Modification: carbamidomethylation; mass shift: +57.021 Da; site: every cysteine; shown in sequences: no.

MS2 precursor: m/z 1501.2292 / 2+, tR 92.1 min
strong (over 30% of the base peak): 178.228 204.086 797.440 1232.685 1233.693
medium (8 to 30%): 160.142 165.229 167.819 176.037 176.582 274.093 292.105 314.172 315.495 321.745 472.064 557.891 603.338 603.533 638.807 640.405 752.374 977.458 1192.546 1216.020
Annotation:
314.172 b3
603.338 y5
797.440 y7
1232.685 y12
1233.693 y12 M+1
Peptide: ALELEPLELEGS(ph)LAGS(ph)PPGLAPPPPPHR
ID confidence: 0.60

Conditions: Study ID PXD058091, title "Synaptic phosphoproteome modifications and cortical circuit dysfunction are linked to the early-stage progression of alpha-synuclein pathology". Organism: Mus musculus. Recorded for this sample: strain: C57; material: sensorimotor cortex homogenate; treatment: alpha-synuclein preformed fibrils; time: 3 months post-injection; extract: phosphopeptide enrichment (PolyMAC). The protease used was trypsin. For these measurements the instrument was Orbitrap Fusion Lumos and fragmentation was done by HCD.